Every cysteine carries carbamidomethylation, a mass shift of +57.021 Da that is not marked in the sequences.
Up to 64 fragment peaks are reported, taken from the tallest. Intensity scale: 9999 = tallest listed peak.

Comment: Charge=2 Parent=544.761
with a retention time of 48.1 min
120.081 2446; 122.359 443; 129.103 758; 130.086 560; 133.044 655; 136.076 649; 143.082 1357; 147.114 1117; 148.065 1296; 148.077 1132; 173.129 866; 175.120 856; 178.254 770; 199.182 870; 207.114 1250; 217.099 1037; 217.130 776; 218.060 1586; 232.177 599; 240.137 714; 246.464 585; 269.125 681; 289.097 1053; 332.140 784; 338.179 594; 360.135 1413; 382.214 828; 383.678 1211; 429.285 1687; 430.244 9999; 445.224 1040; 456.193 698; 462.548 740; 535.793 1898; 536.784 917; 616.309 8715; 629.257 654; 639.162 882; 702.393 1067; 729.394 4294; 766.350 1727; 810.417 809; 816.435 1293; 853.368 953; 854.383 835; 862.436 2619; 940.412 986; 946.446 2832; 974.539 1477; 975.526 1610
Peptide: AAGCIADPTGR
Conf.: 99%
Molecular formula: C43H73N15O16S
Theoretical neutral mass: 1087.5080 Da
Cleavages seen: 5 of 10
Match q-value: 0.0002
Protein's organism: Caenorhabditis elegans
Measured neutral mass: 1087.507 Da
Annotated peaks:
175.120 → y1
430.244 → y4
616.309 → y6
729.394 → y7
946.446 → y9
143.082 → b2
360.135 → b4
332.140 → a4
289.097 → internal-AGC
133.044 → imm(C(cam))

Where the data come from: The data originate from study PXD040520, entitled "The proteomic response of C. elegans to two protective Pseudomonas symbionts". Material from Caenorhabditis elegans was analysed. Peptides were generated by digestion with trypsin. Spectra were acquired by HCD fragmentation; the instrument was Orbitrap Fusion Lumos.